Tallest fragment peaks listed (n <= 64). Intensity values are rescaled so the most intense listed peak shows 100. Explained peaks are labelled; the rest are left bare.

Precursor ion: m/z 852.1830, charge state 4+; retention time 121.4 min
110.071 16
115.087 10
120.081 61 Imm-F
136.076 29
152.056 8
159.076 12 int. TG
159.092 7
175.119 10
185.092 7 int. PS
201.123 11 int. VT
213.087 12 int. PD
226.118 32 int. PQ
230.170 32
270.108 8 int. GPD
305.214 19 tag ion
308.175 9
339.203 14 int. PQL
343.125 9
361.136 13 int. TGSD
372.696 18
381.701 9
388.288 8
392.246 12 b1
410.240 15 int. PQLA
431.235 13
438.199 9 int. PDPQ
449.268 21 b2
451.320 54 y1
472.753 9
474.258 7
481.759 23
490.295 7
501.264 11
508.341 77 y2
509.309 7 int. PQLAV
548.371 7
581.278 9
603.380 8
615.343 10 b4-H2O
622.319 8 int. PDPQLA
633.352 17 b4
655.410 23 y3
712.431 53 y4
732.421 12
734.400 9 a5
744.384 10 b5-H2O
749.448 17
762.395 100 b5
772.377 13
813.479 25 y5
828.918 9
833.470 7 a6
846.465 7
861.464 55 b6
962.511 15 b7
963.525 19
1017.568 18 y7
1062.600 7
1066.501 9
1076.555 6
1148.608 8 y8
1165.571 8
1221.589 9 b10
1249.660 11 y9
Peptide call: (+304.21)-SGPSEVTGSDASGPDPQLAVTMGFTGFGK(+304.21)
Estimated probability: 99%
Precursor mass error: -0.8 ppm
Share of listed intensity explained: 67%
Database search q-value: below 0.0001
From protein: WD repeat-containing protein 70 (WDR70, Q9NW82)
Species: Homo sapiens
Measured neutral mass: 3404.703 Da
Order not shown by the fragments: P3-S4, G8-D10, A11-V20, G23-F24

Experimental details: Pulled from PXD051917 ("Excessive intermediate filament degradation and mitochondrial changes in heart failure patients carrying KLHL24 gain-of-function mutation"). Sample organism: Homo sapiens. Enzyme used for proteolysis: trypsin. MS2 spectra: HCD, acquired on Orbitrap Exploris 480.